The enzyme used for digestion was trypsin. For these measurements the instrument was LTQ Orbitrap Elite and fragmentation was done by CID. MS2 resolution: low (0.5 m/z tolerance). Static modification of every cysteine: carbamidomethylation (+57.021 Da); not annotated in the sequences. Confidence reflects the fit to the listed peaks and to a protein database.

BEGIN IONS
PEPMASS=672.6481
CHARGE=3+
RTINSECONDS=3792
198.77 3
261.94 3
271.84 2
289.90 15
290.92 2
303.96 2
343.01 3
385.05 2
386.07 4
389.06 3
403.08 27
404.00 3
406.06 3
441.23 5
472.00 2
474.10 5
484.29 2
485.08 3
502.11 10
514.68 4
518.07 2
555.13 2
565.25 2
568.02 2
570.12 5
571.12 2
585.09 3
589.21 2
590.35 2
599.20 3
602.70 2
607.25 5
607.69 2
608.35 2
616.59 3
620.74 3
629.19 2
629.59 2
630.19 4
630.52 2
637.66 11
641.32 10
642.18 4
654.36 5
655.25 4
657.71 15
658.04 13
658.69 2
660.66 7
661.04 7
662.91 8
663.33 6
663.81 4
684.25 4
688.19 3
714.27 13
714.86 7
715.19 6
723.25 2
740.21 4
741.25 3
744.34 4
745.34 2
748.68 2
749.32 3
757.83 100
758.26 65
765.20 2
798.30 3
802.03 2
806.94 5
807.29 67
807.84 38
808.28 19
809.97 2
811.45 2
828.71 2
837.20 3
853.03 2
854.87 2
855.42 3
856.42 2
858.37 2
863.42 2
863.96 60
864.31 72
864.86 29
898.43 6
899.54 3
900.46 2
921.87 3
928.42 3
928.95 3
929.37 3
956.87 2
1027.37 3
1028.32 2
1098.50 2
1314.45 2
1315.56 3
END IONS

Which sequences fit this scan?
  CELVSITDAESAVAEHER | 99%

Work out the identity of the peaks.
* 441.23 = y3
* 570.12 = y4
* 641.32 = y5
* 740.21 = y6
* 811.45 = y7
* 898.43 = y8
* 1027.37 = y9
* 1098.50 = y10
* 607.25 = y11(2+)
* 657.71 = y12(2+)
* 714.27 = y13(2+)
* 757.83 = y14(2+)
* 807.29 = y15(2+)
* 864.31 = y16(2+)
* 928.42 = y17(2+)
* 289.90 = b2
* 403.08 = b3
* 502.11 = b4
* 589.21 = b5
* 404.00 = b3 13C
* 642.18 = y5 13C
* 899.54 = y8 13C
* 1028.32 = y9 13C

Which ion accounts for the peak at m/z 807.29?
Peak m/z 807.29 -> y15(2+): the last 15 residues (VSITDAESAVAEHER), charge 2+.

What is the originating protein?
Serine--tRNA ligase (serS, B5ZMG0, Rhizobium leguminosarum), residues 284 to 301 (other genes whose proteins hold it: 1).